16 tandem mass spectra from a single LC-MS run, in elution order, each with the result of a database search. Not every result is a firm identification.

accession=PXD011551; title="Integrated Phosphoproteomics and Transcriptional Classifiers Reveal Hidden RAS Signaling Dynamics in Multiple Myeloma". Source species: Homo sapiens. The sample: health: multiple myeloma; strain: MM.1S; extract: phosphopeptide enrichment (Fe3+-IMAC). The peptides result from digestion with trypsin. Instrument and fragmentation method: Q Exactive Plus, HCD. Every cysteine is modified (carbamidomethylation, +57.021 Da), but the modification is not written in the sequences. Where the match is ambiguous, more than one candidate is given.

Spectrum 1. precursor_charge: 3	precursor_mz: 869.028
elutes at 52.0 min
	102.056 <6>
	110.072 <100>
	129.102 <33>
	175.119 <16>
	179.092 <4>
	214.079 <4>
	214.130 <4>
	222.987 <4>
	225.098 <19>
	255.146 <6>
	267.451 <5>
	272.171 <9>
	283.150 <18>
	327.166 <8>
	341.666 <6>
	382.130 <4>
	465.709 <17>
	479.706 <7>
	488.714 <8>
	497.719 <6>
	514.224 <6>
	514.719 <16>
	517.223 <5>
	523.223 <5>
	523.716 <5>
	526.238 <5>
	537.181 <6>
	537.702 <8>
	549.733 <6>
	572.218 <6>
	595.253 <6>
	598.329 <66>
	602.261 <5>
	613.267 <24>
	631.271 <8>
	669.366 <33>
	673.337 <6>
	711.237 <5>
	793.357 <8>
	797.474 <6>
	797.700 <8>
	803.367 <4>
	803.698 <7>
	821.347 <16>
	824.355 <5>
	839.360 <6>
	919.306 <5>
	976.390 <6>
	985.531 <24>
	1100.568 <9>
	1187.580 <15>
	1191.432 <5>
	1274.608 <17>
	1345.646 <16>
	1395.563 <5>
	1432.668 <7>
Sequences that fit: unknown

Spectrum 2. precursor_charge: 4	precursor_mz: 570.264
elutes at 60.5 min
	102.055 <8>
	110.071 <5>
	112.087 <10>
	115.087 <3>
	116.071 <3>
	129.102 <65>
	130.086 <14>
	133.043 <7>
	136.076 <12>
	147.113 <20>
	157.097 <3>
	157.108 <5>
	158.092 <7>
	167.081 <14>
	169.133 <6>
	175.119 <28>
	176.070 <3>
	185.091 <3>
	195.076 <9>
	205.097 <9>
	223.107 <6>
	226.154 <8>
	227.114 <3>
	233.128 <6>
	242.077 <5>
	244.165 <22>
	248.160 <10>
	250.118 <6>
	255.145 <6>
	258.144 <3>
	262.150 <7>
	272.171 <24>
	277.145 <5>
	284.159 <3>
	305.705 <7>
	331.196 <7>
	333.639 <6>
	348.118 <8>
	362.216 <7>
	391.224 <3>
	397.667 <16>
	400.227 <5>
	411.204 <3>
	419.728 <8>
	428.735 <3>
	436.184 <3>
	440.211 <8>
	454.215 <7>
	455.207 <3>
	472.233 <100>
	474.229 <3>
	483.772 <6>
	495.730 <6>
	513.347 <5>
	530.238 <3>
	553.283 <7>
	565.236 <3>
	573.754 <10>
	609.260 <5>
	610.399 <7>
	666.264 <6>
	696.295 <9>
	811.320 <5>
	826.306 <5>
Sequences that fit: no reliable match

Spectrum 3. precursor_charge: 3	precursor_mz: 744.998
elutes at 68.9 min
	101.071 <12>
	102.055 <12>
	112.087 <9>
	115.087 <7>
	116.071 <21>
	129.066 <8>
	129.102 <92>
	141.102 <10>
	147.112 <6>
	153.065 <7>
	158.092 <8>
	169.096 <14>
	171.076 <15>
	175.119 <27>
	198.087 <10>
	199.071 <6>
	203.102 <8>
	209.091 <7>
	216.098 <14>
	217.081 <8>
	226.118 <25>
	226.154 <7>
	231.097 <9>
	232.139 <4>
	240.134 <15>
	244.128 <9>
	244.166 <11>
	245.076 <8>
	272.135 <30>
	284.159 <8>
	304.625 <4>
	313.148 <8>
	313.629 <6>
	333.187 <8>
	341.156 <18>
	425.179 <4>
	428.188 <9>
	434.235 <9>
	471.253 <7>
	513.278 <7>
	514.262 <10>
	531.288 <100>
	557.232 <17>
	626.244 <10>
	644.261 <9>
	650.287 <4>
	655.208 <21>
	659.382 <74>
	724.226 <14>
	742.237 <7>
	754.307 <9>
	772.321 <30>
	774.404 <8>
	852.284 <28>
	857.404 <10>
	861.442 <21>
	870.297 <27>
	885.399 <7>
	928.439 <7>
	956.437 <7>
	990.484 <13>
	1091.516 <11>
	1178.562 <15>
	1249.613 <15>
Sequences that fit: unknown

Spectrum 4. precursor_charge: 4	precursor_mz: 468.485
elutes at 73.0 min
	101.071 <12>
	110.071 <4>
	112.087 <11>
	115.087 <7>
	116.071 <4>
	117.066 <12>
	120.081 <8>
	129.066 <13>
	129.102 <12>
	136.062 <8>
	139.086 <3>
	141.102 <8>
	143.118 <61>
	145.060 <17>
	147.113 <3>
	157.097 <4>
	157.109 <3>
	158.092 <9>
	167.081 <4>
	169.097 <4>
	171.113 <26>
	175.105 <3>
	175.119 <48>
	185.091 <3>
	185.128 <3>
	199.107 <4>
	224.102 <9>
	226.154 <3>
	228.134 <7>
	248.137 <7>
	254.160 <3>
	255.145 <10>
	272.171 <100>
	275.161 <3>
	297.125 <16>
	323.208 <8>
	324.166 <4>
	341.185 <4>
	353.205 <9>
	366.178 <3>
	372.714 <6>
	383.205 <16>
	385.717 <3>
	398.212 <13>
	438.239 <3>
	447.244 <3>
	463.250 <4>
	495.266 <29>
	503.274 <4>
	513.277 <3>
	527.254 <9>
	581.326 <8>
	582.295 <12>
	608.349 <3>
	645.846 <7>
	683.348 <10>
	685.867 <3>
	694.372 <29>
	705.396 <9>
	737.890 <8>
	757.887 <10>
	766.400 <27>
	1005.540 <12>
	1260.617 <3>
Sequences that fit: no confident match

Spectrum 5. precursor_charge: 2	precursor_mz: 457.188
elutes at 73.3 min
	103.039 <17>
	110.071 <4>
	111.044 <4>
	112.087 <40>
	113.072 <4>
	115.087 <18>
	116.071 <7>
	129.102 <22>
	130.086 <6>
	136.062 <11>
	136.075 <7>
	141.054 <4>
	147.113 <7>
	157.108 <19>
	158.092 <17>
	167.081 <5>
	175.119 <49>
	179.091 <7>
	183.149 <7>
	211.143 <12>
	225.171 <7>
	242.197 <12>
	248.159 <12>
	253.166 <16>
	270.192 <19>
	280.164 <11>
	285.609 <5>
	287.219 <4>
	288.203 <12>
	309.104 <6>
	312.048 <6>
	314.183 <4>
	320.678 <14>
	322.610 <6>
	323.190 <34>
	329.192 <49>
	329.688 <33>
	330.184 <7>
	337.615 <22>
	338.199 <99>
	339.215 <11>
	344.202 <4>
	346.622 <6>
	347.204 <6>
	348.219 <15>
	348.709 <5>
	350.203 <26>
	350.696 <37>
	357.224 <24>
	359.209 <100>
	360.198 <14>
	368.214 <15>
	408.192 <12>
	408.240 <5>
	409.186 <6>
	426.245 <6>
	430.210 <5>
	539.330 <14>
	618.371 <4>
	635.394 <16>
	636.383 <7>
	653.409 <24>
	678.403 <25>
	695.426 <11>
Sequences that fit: no reliable match

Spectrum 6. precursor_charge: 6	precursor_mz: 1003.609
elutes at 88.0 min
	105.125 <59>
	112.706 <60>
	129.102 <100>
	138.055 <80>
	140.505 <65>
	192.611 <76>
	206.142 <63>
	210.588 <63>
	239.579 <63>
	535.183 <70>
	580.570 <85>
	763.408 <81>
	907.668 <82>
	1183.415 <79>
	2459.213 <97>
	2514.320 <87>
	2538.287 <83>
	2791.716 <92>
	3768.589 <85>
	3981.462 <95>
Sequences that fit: unknown

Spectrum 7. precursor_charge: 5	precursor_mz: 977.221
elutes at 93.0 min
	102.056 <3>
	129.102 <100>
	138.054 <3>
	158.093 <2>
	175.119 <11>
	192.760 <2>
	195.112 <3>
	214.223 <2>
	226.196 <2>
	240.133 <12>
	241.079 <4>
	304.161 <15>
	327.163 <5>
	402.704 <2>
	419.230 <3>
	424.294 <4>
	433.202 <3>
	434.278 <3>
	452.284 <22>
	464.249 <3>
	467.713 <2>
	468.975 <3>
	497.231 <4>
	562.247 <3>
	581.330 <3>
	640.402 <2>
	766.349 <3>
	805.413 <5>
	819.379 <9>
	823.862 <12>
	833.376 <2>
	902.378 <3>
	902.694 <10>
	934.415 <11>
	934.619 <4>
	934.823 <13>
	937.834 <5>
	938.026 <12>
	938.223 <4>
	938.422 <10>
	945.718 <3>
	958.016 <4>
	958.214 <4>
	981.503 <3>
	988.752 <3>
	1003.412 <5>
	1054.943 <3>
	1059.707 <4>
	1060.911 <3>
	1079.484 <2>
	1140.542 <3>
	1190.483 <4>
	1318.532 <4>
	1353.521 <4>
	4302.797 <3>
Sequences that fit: not identified

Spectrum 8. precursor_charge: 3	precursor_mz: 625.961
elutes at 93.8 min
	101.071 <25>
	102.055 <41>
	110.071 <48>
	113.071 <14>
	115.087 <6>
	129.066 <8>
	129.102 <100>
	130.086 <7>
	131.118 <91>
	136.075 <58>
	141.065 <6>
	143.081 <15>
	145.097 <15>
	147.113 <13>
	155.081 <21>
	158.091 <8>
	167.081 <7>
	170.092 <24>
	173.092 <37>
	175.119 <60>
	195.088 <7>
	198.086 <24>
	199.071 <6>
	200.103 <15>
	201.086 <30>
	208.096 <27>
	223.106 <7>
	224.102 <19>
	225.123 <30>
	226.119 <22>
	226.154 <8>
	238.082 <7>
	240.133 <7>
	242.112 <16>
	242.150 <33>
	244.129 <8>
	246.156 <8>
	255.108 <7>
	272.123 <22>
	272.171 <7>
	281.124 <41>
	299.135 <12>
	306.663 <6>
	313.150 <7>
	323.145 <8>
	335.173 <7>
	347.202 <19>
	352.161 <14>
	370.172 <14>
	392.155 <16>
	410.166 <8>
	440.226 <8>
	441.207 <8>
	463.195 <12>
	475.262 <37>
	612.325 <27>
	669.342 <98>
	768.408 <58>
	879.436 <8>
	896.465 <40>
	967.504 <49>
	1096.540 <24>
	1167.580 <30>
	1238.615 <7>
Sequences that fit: unassigned

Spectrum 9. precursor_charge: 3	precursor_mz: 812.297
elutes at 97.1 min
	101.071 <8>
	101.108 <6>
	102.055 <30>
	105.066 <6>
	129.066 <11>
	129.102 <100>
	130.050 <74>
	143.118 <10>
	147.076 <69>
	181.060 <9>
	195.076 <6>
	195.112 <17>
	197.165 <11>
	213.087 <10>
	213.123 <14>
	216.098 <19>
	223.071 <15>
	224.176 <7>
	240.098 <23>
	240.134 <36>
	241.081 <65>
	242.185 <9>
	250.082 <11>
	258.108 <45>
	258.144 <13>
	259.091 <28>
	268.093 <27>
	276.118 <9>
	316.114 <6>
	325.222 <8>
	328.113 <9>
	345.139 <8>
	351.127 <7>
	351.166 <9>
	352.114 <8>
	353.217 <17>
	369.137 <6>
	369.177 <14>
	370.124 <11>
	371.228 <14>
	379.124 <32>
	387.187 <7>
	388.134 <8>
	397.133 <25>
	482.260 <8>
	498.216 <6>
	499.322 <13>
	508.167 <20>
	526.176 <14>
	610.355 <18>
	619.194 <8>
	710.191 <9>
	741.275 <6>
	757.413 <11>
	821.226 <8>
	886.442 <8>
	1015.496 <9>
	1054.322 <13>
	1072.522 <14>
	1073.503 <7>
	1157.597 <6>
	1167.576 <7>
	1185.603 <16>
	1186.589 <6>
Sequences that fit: unassigned

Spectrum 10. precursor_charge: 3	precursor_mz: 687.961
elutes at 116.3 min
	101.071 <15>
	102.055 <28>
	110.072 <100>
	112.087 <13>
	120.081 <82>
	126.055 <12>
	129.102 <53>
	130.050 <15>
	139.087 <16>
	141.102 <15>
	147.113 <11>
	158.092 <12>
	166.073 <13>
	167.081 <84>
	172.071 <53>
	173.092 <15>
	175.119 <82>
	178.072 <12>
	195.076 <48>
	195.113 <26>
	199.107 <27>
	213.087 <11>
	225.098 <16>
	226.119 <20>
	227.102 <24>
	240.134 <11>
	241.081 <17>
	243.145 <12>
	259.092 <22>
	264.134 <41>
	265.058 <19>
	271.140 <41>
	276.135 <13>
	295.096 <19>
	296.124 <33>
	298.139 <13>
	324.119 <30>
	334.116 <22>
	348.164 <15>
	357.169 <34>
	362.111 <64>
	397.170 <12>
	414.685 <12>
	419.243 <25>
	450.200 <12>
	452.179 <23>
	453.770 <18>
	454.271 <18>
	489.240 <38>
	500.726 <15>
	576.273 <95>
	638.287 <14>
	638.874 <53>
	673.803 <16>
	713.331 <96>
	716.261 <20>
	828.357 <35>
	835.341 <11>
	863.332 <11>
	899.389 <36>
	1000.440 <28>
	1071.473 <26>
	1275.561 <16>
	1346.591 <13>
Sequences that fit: unassigned

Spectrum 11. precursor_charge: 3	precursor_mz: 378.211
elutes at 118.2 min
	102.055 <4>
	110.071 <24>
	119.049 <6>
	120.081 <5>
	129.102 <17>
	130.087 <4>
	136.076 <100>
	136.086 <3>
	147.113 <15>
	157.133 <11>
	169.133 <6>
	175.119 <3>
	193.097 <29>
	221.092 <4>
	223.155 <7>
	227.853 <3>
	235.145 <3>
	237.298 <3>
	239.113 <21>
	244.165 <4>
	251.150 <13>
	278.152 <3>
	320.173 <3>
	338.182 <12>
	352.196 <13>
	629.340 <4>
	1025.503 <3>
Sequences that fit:
1) KKYM(+15.99)PQPPK, 45%
2) another sequence or form, 55%
Peak labels: b2++ = 129.102; y1-NH3 = 130.087; imm Y = 136.076; y1 = 147.113; y4++ = 235.145; y2 = 244.165

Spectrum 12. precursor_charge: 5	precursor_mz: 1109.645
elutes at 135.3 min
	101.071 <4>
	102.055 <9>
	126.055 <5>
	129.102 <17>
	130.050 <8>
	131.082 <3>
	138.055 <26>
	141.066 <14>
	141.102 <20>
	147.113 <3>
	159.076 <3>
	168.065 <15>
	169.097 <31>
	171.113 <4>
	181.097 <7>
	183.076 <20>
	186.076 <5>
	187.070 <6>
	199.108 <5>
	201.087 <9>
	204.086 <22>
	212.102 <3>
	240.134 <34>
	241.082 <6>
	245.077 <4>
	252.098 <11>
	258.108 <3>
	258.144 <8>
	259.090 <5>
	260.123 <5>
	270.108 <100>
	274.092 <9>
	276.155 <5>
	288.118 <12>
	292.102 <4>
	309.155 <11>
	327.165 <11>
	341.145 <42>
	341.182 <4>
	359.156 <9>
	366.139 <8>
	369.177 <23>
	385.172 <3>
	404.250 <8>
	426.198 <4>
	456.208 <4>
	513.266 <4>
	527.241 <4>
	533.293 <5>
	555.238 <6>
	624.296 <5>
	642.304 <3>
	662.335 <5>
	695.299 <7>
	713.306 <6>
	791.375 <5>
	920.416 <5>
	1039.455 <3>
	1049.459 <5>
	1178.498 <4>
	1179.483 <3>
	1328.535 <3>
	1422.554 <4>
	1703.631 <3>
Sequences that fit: no confident match

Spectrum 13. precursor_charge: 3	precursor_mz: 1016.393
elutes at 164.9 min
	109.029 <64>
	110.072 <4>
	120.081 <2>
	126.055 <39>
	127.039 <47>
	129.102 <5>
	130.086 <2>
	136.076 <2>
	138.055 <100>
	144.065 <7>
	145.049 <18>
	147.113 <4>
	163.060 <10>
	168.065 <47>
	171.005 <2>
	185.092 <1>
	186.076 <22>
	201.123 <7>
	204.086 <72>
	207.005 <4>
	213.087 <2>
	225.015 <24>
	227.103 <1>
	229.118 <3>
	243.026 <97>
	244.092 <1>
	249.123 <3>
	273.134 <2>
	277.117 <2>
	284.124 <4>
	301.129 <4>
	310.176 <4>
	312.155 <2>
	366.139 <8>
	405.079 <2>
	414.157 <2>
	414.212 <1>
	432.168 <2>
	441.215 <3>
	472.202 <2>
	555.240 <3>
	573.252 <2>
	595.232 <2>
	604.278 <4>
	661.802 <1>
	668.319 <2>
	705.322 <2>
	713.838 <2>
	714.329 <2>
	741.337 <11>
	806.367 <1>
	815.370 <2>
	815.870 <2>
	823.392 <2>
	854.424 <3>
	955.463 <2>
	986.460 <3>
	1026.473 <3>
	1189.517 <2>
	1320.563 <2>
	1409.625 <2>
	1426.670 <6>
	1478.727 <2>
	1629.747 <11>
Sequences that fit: no confident match

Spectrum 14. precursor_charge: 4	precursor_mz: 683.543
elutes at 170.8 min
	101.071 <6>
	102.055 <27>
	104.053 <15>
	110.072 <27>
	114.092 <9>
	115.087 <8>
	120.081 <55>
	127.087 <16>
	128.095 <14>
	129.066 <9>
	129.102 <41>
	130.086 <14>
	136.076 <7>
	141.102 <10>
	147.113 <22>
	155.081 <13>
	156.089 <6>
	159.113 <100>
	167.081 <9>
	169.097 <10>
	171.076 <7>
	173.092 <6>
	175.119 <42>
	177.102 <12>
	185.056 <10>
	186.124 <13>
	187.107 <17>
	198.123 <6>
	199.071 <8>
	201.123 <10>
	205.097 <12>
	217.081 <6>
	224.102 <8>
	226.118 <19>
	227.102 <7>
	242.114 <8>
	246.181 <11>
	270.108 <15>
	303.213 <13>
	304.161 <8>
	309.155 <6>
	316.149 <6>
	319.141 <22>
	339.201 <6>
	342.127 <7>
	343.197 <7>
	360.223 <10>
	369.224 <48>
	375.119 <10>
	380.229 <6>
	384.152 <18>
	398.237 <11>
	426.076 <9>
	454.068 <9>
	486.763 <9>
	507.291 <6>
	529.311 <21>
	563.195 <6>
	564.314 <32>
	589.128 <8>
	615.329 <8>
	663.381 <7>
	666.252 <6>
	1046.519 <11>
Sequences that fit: no confident match

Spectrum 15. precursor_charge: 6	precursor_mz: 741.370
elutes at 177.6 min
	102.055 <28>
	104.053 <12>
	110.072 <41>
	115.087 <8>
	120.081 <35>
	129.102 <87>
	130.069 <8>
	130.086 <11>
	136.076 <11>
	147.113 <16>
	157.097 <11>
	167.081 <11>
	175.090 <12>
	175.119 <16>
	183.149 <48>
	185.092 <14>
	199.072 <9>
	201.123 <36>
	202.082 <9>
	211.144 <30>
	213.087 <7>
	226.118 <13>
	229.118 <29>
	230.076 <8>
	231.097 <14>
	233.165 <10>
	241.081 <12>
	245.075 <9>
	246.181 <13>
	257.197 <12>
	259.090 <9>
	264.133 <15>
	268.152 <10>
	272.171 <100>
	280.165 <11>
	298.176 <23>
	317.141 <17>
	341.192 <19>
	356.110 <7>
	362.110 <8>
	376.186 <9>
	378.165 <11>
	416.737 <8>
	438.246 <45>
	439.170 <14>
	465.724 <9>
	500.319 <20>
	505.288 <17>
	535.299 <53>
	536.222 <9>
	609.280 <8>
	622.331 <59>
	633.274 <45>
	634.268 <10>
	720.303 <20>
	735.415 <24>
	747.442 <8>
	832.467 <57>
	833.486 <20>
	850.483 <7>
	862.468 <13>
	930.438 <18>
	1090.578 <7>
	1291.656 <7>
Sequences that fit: unknown

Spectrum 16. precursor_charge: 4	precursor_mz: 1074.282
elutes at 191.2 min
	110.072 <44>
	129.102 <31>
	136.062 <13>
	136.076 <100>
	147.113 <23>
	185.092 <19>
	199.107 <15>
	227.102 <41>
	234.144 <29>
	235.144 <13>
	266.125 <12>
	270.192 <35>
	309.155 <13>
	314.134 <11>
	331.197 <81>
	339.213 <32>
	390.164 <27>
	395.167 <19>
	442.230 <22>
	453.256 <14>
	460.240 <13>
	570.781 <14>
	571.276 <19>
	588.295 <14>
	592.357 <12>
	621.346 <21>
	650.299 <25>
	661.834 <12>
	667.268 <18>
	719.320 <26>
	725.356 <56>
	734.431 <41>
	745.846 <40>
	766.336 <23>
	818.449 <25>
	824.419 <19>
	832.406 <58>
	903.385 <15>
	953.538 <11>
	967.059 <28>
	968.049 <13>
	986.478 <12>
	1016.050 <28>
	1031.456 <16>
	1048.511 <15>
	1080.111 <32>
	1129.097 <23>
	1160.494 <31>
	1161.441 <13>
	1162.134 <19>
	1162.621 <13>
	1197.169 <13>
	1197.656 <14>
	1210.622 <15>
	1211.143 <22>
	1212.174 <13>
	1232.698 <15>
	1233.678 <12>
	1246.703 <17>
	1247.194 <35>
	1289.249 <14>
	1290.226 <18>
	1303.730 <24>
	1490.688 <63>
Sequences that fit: unknown